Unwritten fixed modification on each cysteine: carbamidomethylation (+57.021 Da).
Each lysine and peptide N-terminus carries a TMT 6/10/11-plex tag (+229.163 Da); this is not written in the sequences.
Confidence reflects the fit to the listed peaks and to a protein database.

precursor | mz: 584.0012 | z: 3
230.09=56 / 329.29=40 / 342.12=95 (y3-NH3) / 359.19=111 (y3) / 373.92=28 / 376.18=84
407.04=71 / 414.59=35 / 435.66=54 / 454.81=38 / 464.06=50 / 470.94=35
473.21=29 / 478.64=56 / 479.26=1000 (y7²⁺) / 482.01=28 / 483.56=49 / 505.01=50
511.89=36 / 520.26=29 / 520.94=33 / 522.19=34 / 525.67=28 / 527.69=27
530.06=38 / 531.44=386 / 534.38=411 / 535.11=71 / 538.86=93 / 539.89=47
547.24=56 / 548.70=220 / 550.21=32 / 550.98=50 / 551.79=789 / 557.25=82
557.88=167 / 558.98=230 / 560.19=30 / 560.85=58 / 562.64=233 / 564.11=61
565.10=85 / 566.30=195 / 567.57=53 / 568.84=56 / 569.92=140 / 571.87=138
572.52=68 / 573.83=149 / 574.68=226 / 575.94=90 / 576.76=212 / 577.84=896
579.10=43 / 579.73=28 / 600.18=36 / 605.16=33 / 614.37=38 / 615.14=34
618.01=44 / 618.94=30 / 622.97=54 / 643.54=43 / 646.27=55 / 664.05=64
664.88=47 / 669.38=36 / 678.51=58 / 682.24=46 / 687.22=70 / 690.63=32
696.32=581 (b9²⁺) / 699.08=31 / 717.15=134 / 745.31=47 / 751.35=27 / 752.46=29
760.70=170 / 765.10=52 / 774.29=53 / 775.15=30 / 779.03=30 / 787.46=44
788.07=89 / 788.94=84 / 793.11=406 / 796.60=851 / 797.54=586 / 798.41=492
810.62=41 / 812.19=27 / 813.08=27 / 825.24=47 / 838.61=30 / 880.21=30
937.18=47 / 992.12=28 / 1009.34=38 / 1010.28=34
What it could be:
* SFLSESGPKPSR [0.99]
Intensity explained: 14%
Bonds covered: 2 of 11
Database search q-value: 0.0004
Protein match: Sentrin-specific protease 7 (Senp7, Q8BUH8)
Residues: 214-225
Order not fixed by the main ion series: S1-E5, S6-K9, P10-R12

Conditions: The sample under study is from Mus musculus. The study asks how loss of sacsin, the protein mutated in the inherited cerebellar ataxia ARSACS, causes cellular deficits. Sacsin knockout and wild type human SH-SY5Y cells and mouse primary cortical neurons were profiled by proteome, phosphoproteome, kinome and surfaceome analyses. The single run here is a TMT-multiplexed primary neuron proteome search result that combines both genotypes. Digest: trypsin. Fragmented by CID. Fragment m/z values are accurate only to about 0.5.